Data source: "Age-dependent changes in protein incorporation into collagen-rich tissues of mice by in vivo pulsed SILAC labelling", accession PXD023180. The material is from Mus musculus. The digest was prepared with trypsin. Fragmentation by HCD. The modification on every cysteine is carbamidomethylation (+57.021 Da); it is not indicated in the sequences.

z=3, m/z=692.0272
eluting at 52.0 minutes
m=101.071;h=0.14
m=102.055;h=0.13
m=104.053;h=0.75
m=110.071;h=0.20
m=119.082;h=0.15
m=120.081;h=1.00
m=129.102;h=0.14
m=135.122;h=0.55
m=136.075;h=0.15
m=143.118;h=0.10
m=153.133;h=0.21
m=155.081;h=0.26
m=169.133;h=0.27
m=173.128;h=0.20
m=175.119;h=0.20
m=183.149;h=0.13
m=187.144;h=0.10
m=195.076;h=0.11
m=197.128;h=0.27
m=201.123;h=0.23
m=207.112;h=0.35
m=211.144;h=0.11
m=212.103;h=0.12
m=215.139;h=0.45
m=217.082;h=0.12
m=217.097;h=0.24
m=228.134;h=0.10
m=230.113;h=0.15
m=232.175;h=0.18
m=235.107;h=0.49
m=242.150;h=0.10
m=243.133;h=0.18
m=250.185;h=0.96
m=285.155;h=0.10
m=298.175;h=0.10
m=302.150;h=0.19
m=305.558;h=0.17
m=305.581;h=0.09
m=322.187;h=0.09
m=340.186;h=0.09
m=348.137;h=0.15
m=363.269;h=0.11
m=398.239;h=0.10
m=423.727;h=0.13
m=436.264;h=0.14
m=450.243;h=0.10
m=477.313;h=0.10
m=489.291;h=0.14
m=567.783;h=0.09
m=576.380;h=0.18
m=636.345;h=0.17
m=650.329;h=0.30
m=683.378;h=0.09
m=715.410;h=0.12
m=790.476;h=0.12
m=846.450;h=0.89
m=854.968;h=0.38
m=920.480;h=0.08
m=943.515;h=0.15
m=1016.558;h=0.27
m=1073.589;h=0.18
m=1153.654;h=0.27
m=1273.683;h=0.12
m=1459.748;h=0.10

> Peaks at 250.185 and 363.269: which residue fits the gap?
A gap of 113.084 fits leucine or isoleucine (L/I), residue mass 113.084.

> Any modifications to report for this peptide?
Yes; a heavy SILAC label on K7 and a heavy SILAC label on K19.

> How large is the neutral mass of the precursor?
Computed: 2073.060 Da. Method: (m/z − 1.00728) × 3.

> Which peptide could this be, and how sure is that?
{"FSMPGFK(+6)AEGPEVDVNLPK(+6)": 0.99}

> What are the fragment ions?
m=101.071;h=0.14 none
m=102.055;h=0.13 imm. E
m=104.053;h=0.75 imm. M
m=110.071;h=0.20 none
m=119.082;h=0.15 none
m=120.081;h=1.00 imm. F
m=129.102;h=0.14 none
m=135.122;h=0.55 y1-H2O
m=136.075;h=0.15 none
m=143.118;h=0.10 none
m=153.133;h=0.21 y1
m=155.081;h=0.26 internal PG
m=169.133;h=0.27 none
m=173.128;h=0.20 none
m=175.119;h=0.20 none
m=183.149;h=0.13 internal LP-CO
m=187.144;h=0.10 none
m=195.076;h=0.11 none
m=197.128;h=0.27 none
m=201.123;h=0.23 none
m=207.112;h=0.35 a2
m=211.144;h=0.11 internal LP
m=212.103;h=0.12 none
m=215.139;h=0.45 none
m=217.082;h=0.12 none
m=217.097;h=0.24 b2-H2O
m=228.134;h=0.10 internal NL
m=230.113;h=0.15 none
m=232.175;h=0.18 y2-H2O
m=235.107;h=0.49 b2
m=242.150;h=0.10 none
m=243.133;h=0.18 none
m=250.185;h=0.96 y2
m=285.155;h=0.10 none
m=298.175;h=0.10 none
m=302.150;h=0.19 internal PGF
m=305.558;h=0.17 none
m=305.581;h=0.09 none
m=322.187;h=0.09 none
m=340.186;h=0.09 none
m=348.137;h=0.15 b3-H2O
m=363.269;h=0.11 y3
m=398.239;h=0.10 none
m=423.727;h=0.13 none
m=436.264;h=0.14 internal PGFK(+6)
m=450.243;h=0.10 none
m=477.313;h=0.10 y4
m=489.291;h=0.14 none
m=567.783;h=0.09 none
m=576.380;h=0.18 y5
m=636.345;h=0.17 internal PGFK(+6)AE
m=650.329;h=0.30 none
m=683.378;h=0.09 none
m=715.410;h=0.12 none
m=790.476;h=0.12 y7
m=846.450;h=0.89 y16-NH3(2+)
m=854.968;h=0.38 y16(2+)
m=920.480;h=0.08 y17(2+)
m=943.515;h=0.15 none
m=1016.558;h=0.27 none
m=1073.589;h=0.18 y10
m=1153.654;h=0.27 none
m=1273.683;h=0.12 y12
m=1459.748;h=0.10 none

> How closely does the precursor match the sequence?
The deviation from the calculated m/z of 692.0287 is -2.2 ppm.

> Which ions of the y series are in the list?
y1, y2, y3, y4, y5, y7, y10, y12, y16 and y17.

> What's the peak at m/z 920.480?
The identity of the m/z 920.480 peak is y17(2+): the last 17 residues (MPGFKAEGPEVDVNLPK), charge 2+.